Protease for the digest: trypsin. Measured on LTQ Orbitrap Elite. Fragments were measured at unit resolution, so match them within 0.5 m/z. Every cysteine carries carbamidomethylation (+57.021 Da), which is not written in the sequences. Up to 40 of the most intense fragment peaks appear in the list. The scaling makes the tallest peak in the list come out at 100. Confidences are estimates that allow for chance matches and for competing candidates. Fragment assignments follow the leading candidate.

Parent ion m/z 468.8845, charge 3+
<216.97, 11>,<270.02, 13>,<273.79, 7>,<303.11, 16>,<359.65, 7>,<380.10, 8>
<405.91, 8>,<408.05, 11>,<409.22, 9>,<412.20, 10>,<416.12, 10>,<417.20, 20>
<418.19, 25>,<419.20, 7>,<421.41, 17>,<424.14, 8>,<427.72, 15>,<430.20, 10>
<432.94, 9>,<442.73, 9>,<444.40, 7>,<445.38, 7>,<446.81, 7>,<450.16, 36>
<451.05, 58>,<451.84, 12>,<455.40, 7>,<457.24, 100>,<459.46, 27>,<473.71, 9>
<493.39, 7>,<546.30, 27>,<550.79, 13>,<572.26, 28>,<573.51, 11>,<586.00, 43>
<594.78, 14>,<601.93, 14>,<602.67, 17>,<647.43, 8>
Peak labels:
  303.11 y3
  418.19 y4
  546.30 y5
  273.79 y5 2+
  647.43 y6
  359.65 y7 2+
  417.20 y8 2+
  594.78 y12 2+
  572.26 b6
  430.20 b9 2+
  493.39 y10-H2O 2+
  586.00 y12-H2O 2+
  419.20 y4 13C
Best hit: DTANAVDATQDAGR
Est. probability: 0.99
Monoisotopic mass: 1403.6277 Da
Backbone bonds with an ion: 7 of 13
Order taken from the database: D1-T2, A3-V6, A12-R14